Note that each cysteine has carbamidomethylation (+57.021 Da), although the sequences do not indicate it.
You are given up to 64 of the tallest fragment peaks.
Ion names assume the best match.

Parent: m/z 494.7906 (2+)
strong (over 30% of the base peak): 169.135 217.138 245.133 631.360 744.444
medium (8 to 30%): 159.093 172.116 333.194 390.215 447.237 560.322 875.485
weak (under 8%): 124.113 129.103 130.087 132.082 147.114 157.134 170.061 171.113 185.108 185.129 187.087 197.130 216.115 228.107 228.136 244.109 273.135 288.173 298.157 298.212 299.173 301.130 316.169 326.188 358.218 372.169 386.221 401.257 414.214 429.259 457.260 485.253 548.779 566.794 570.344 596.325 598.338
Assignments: 129.103 [y1-H2O]; 130.087 [y1-NH3]; 147.114 [y1]; 157.134 [int. IA-CO]; 159.093 [imm(W)]; 171.113 [int. IG]; 185.129 [int. IA]; 216.115 [int. GW-CO]; 217.138 [a2]; 228.136 [int. IGG]; 244.109 [int. GW]; 245.133 [b2]; 298.212 [int. IAI]; 299.173 [int. AIGG]; 301.130 [int. GGW]; 316.169 [y2-NH3]; 333.194 [y2]; 358.218 [b3]; 390.215 [y3]; 401.257 [a4]; 414.214 [int. IGGW]; 429.259 [b4]; 447.237 [y4]; 560.322 [y5]; 631.360 [y6]; 744.444 [y7]; 875.485 [y8]
Proposed peptide: IMIAIGGWK
Conf.: 99%
Other contenders: none in contention
PTMs: none
Molecular formula: C47H77N11O10S
Theoretical neutral mass: 987.5576 Da
Share of listed intensity explained: 78%
Cleavages seen: 8 of 8
Neutral mass: 987.567 Da
Stretches of unproven order: none

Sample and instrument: Organism(s): Mytilus galloprovincialis. Marine mussels were exposed for 3 days to benzo[a]pyrene, fullerene (nC60) or mixtures of benzo[a]pyrene with 1 mg/L nC60, against a DMSO vehicle control, to study the interaction of the two contaminants. Label-free shotgun proteomics of digestive gland tissue (3 pooled mussels per replicate) was used alongside DNA damage biomarkers and chemical uptake measurements. The sample: material: digestive gland. The proteins had been digested by trypsin. The data come from LTQ Orbitrap Velos.